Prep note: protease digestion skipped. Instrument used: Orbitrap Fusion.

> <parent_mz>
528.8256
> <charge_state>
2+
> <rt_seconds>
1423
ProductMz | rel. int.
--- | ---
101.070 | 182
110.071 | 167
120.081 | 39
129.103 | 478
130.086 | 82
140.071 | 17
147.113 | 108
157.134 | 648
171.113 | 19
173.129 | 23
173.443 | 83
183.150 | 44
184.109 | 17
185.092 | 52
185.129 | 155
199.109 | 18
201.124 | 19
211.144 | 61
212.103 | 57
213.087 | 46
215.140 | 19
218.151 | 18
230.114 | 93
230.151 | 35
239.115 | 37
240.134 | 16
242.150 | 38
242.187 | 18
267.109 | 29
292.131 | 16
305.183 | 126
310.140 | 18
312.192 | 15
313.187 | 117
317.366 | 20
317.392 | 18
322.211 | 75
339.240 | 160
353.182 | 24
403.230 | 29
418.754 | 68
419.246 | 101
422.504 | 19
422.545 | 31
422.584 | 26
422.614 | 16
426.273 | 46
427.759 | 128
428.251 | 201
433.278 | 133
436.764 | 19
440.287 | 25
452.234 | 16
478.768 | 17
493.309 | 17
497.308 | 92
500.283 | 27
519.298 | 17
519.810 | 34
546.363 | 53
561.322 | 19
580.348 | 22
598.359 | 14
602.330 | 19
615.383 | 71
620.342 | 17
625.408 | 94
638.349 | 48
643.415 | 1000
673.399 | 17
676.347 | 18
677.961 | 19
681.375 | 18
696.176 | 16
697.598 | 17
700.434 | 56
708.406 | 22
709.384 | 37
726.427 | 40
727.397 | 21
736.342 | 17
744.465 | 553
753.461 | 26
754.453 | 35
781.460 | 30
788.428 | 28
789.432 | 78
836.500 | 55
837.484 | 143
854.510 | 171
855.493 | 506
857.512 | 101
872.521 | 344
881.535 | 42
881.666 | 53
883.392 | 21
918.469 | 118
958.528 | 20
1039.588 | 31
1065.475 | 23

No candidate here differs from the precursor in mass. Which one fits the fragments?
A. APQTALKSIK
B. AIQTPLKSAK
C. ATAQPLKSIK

Best fit: B

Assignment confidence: secure, 99%
Labelled peaks:
mz,ion
147.113,y1
218.151,y2
305.183,y3
433.278,y4
546.363,y5
643.415,y6
322.211,y6²⁺
744.465,y7
872.521,y8
436.764,y8²⁺
493.309,y9²⁺
185.129,b2
313.187,b3
129.103,y1-H2O
130.086,y1-NH3
201.124,y2-NH3
625.408,y6-H2O
854.510,y8-H2O
855.493,y8-NH3
427.759,y8-H2O²⁺
428.251,y8-NH3²⁺
157.134,a2
171.113,int TP-CO
183.150,int PL-CO
199.109,int TP
211.144,int PL
212.103,int QT-H2O
230.114,int QT
242.150,int IQ
242.187,int LK
312.192,int TPL
339.240,int PLK
426.273,int PLKS
440.287,int TPLK
497.308,int PLKSA
101.070,imm. Q